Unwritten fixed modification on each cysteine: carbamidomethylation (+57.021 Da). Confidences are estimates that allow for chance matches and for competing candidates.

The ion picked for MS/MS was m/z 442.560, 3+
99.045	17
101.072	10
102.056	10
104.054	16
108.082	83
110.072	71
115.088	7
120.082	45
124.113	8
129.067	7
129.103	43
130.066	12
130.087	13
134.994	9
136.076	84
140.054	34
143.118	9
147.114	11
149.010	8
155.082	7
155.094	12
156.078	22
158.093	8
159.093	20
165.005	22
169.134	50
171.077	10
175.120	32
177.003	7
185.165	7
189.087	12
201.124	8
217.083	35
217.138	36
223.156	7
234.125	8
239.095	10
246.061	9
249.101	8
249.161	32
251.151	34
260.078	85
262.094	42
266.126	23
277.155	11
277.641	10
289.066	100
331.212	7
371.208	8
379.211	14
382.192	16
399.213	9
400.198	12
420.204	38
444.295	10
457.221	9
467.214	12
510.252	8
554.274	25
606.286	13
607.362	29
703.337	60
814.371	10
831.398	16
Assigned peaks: y1+ = 175.120, y4+ = 420.204, y5+ = 606.286, y6+ = 703.337, y7+ = 831.398, y1-NH3+ = 158.093, y7-NH3+ = 814.371, a2+ = 217.138, int LHQ = 379.211, int MLH = 382.192, int MLHQ = 510.252, imm. Q = 101.072, imm. M = 104.054, imm. H = 110.072, imm. W = 159.093
Candidates, best first:
#1 IMLHQPWGGMR (confidence 99%)
PTMs: none
Formula: C59H92N18O13S2
Calculated mass: 1324.6533 Da
Protein match: ATP-dependent Clp protease proteolytic subunit (clpP, Q1PW15)
Residues: 144-154
Species: Kuenenia stuttgartiensis
Residues whose order the peaks leave open: I1-H4, G8-M10

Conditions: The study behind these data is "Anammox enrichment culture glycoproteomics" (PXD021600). The study's record names Candidatus Kuenenia stuttgartensis and Candidatus Brocadia sapporoensis. Sample conditions: material: enrichment culture biomass. Protease for the digest: trypsin. Setup: Q Exactive, HCD.